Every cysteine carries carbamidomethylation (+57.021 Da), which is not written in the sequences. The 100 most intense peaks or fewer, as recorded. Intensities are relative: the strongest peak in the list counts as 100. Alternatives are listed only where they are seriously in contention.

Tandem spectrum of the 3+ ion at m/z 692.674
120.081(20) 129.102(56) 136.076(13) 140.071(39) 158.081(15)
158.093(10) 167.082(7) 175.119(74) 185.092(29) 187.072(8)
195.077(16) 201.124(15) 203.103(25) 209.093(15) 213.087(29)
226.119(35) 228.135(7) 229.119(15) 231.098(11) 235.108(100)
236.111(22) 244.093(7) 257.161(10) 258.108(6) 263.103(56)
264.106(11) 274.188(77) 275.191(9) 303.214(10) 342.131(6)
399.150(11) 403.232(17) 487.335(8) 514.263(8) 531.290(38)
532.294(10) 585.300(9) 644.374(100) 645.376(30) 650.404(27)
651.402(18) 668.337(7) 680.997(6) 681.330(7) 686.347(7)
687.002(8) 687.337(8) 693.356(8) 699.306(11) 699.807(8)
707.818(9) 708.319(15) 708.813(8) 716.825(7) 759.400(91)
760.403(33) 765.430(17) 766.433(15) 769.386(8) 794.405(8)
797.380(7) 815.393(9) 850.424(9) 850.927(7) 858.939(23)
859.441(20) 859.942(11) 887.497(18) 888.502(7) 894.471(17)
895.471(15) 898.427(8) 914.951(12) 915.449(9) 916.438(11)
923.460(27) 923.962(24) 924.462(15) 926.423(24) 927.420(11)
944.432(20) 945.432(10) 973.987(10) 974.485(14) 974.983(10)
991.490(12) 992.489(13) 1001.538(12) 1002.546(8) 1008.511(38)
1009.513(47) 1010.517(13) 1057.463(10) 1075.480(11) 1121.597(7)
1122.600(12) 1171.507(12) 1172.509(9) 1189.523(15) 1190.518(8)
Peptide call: ETEGLREEMNKDLQEVR
Reliability: almost certain, 99%
Modified residues: none
Matched intensity: 58%
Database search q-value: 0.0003
Observed mass: 2075.000 Da
Order not fixed by the main ion series: G4-R6
Peak labels:
y5: 644.37
y6: 759.40
y2: 274.19
y1: 175.12
y4: 531.29
y6 M+1: 760.40
y5 M+1: 645.38
b2-H2O: 213.09
y15^2: 923.46
a2: 203.10
b8-H2O: 926.42
y15^2 M+1: 923.96
y14^2: 858.94
b8: 944.43
y14^2 M+1: 859.44
y7: 887.50
y3: 403.23
b10: 1189.52
b12-NH3^2: 708.32
internal-DL-CO: 201.12
internal-DL: 229.12
y15^2 M+2: 924.46
y16^2 M+1: 974.49
b10-H2O: 1171.51
y15-NH3^2: 914.95
y8: 1001.54
b9: 1075.48
y14^2 M+2: 859.94
b2: 231.10
b4-H2O: 399.15
a8: 916.44
b8-H2O M+1: 927.42
y1-NH3: 158.09
y16^2: 973.99
b8 M+1: 945.43
y16^2 M+2: 974.98
y4 M+1: 532.29
b9-H2O: 1057.46
y2-NH3: 257.16
y2 M+1: 275.19
b12-H2O^2: 707.82
y14-NH3^2: 850.42
y15-NH3^2 M+1: 915.45
b10-H2O M+1: 1172.51
b7: 815.39
p-NH3^3: 687.00
b10 M+1: 1190.52
p-NH3^3 M+1: 687.34
y8 M+1: 1002.55
internal-EG: 187.07
y4-NH3: 514.26
y14-NH3^2 M+1: 850.93
b6: 686.35
y7 M+1: 888.50
b7-H2O: 797.38
b6-H2O: 668.34
b12^2: 716.83
b3-H2O: 342.13
internal-QE: 258.11
Likely interfering peptide: DFINEDYAIKR (2+, m/z 692.35): b2 263.10, y2 303.21, y4 487.34, y5 650.40, y6 765.43, y7 894.47, y8 1008.51, y9 1121.60

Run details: Protease: trypsin. The mass spectrometer used was Q Exactive, with HCD as the fragmentation method.